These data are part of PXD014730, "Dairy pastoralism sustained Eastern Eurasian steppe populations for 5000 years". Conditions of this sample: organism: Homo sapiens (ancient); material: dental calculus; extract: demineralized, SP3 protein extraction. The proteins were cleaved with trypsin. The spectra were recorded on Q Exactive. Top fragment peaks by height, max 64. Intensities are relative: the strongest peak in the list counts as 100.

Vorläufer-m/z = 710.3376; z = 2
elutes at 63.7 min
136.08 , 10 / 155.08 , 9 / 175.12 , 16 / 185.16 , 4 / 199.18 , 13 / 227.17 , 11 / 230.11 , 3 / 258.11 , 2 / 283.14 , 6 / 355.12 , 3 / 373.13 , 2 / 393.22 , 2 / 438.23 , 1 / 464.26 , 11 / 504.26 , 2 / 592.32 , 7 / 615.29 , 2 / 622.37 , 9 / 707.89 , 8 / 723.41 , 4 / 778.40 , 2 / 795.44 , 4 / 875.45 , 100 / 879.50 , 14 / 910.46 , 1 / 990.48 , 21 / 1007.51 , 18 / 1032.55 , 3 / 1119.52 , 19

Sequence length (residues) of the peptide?
Residue count: 12.

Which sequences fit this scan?
#1 ATQEDPWQAFAR | 99%

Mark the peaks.
  155.08 b2-H2O+
  175.12 y1+
  230.11 TQ internal
  258.11 QE internal
  283.14 b3-H2O+
  355.12 QED-H2O internal
  373.13 QED internal
  393.22 y3+
  438.23 y7++
  464.26 y4+
  592.32 y5+
  615.29 y10-H2O++
  778.40 y6+
  875.45 y7+
  990.48 y8+
  1119.52 y9+

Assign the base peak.
For m/z 875.45, the assignment is y7+: the last 7 residues (PWQAFAR), charge 1+.

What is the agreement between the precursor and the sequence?
Using the theoretical m/z of 710.3362, one obtains an error of +1.9 ppm.